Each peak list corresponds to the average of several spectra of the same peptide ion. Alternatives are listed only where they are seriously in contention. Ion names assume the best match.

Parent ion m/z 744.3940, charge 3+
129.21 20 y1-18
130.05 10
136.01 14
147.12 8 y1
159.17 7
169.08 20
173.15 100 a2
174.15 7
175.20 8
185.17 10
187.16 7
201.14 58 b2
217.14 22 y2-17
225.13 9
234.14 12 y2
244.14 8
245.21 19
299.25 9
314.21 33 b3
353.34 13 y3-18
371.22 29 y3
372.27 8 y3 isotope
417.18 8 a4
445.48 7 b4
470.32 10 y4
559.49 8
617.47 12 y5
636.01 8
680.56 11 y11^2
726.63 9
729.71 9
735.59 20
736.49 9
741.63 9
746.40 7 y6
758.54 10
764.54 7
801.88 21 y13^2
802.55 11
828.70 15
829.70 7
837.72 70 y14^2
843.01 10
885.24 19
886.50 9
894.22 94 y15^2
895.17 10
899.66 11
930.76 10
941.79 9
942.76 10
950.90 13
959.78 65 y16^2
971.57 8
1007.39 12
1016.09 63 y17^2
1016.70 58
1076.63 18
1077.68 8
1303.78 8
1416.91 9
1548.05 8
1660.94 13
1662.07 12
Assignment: TVLMLADQMINRVEFVHSK
Est. probability: 0.99
Elemental formula: C98H163N27O28S2; Intensity explained: 57%; Residues whose order the peaks leave open: T1-V2, D7-Q8, M9-V13

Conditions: The biological source of the sample is Zea mays. Frag. method: HCD. Low-resolution MS/MS; allow 0.5 m/z on fragment masses.